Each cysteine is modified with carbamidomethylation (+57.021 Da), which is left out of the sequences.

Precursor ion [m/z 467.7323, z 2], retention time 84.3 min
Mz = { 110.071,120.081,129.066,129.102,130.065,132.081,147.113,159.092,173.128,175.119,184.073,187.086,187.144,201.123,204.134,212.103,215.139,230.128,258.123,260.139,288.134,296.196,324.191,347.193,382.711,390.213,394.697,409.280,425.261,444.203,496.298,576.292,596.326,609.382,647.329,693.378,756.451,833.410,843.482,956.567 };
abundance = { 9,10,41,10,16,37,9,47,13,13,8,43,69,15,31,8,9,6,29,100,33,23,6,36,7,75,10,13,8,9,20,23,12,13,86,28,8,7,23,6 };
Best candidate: TWAWWGK (99%)
Error: +0.3 ppm
Matched intensity: 48%
Protein match: Mitochondrial escape protein 2 (A0A0F7SNN5)
Location: 185-191
Taxon: Phaffia rhodozyma
Annotated peaks:
  129.102 y1-H2O
  147.113 y1
  159.092 immonium W
  204.134 y2
  230.128 internal WA-CO
  258.123 internal WA
  260.139 a2
  288.134 b2
  390.213 y3
  444.203 internal WAW
  576.292 y4
  647.329 y5
  833.410 y6

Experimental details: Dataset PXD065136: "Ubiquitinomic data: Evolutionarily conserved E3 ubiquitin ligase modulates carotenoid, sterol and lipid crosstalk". Sample organism: Phaffia rhodozyma. The sample: strain: CBS 6938; material: cells; time: 12 h culture; extract: K-ε-GG ubiquitin remnant peptide enrichment. The digest was prepared with trypsin. Setup: Q Exactive HF-X, HCD.